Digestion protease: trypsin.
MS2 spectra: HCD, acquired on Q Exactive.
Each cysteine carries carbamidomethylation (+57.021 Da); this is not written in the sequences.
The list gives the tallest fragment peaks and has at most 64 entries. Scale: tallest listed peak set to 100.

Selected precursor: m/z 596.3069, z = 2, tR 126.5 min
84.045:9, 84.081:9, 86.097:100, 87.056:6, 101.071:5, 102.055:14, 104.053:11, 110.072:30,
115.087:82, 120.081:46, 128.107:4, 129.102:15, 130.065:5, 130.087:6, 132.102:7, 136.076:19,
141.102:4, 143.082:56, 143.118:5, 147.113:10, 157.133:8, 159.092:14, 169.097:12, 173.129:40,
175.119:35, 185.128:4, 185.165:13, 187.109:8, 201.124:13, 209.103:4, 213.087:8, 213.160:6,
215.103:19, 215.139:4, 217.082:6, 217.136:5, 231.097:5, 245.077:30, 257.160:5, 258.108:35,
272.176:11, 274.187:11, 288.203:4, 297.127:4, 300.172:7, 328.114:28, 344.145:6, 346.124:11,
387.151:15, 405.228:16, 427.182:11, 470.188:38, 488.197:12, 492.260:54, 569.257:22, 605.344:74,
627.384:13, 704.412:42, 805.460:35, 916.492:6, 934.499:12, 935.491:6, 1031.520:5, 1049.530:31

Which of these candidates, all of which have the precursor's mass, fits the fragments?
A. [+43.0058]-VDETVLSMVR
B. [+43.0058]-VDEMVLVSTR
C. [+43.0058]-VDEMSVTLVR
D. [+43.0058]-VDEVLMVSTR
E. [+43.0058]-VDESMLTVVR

A fits best.

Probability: 90%
Assigned peaks:
84.045	imm. E-H2O
86.097	imm. L/I
102.055	imm. E
104.053	imm. M
115.087	a1
143.082	b1
173.129	internal TV-CO
175.119	y1
185.165	internal VL-CO
201.124	internal TV
213.087	internal ET-H2O
213.160	internal VL
217.082	internal DE-CO
231.097	internal ET
245.077	internal DE
257.160	y2-NH3
258.108	b2
274.187	y2
328.114	internal DET-H2O
346.124	internal DET
387.151	b3
405.228	y3
470.188	b4-H2O
488.197	b4
492.260	y4
569.257	b5-H2O
605.344	y5
704.412	y6
805.460	y7
916.492	y8-H2O
934.499	y8
1031.520	y9-H2O
1049.530	y9